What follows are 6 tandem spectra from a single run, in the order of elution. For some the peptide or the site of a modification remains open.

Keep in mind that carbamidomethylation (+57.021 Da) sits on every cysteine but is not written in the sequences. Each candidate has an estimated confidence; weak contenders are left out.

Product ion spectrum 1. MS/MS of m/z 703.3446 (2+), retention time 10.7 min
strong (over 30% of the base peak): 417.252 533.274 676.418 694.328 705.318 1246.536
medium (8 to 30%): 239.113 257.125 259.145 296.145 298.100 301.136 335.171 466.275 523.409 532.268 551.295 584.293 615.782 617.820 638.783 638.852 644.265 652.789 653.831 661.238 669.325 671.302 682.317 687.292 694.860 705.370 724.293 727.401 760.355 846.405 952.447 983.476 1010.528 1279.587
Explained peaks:
| m/z | ion |
|---|---|
| 239.113 | b2 |
| 417.252 | y3 |
| 532.268 | y4 |
| 533.274 | b5-H2O |
| 551.295 | b5 |
| 584.293 | y10++ |
| 669.325 | y5 |
| 694.328 | precursor-H2O++ |
Putative peptide: THAQLADHN(+0.98)ELR (confidence 35%)

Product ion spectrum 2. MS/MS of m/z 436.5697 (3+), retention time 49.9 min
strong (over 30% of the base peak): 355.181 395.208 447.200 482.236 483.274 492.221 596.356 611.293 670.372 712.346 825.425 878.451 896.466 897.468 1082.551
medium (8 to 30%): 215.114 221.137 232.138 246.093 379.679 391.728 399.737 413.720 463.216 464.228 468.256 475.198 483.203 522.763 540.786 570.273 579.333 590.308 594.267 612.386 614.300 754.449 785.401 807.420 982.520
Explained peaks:
| m/z | ion |
|---|---|
| 215.114 | y2-NH3 |
| 232.138 | y2 |
| 355.181 | int. PWA |
| 395.208 | y3 |
| 447.200 | y4-NH3 |
| 464.228 | y4 |
| 483.274 | b4 |
| 579.333 | b5-NH3 |
| 590.308 | y10++ |
| 594.267 | y5-NH3 |
| 596.356 | b5 |
| 611.293 | y5 |
| 712.346 | y6 |
| 807.420 | y7-H2O |
| 825.425 | y7 |
| 878.451 | y8-H2O |
| 896.466 | y8 |
| 1082.551 | y9 |
Putative peptide: KPWALTFS(-18.01)YGR (confidence 85%)
Modified residues: dehydration on S8; Calculated monoisotopic mass: 1306.6822 Da; Bond coverage: 9 of 10

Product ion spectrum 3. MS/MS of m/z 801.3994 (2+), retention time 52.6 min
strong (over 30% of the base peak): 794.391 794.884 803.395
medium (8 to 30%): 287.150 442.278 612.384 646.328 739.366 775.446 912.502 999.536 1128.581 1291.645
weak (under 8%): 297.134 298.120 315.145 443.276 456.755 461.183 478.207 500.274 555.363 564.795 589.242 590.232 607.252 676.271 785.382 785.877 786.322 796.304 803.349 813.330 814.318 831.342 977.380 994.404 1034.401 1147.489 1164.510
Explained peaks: no ion series assigned
Putative peptide: no reliable match

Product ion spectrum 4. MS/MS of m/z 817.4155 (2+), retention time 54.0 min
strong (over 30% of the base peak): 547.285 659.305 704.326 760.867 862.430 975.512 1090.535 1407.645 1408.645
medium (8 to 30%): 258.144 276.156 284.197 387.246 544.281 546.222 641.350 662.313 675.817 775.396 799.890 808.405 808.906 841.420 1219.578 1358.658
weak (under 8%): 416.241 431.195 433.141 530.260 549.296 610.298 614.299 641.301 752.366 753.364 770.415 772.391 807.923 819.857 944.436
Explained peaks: no ion series assigned
Putative peptide: unknown

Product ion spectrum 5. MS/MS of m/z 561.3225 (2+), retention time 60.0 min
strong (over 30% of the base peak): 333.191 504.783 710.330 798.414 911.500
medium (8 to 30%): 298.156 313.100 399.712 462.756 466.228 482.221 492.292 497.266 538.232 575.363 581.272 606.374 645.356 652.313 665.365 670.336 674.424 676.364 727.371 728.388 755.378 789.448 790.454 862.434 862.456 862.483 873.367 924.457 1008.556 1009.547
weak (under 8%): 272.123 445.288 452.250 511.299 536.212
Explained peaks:
| m/z | ion |
|---|---|
| 333.191 | y2 |
| 399.712 | y7++ |
| 504.783 | y9++ |
| 575.363 | b6 |
| 674.424 | b7 |
| 727.371 | y6 |
| 789.448 | b8 |
| 798.414 | y7 |
| 911.500 | y8 |
| 1008.556 | y9 |
Putative peptide: LPIAT(-18.01)PVDWK (confidence 60%); alternatively LPIATPVD(-18.01)WK (confidence 25%)
Positional isomers that this scan does not fully resolve.

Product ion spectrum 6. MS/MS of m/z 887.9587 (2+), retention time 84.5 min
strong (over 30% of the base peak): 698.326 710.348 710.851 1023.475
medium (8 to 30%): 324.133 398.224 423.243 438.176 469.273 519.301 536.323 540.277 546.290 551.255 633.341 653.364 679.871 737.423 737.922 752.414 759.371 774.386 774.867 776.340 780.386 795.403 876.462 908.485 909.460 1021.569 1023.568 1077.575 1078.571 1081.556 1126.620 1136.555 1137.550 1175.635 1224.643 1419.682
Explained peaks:
| m/z | ion |
|---|---|
| 540.277 | y4 |
| 653.364 | y5 |
| 1081.556 | y9 |
Putative peptide: FVGFLEEEAVITYTR selected as M+1 (confidence 60%); alternatively DAHNIFPGDLYPFLR (confidence 15%)
More than one peptide fits the precursor and some of the fragments.

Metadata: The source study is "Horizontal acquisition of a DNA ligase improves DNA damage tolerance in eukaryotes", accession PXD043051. The sample material stems from Adineta vaga. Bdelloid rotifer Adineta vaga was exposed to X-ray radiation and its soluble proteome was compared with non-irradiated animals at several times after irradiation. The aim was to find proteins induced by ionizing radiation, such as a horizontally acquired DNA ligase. Experimental condition: material: whole animal soluble protein extract. Proteolysis was carried out with trypsin. MS/MS acquired on timsTOF Pro.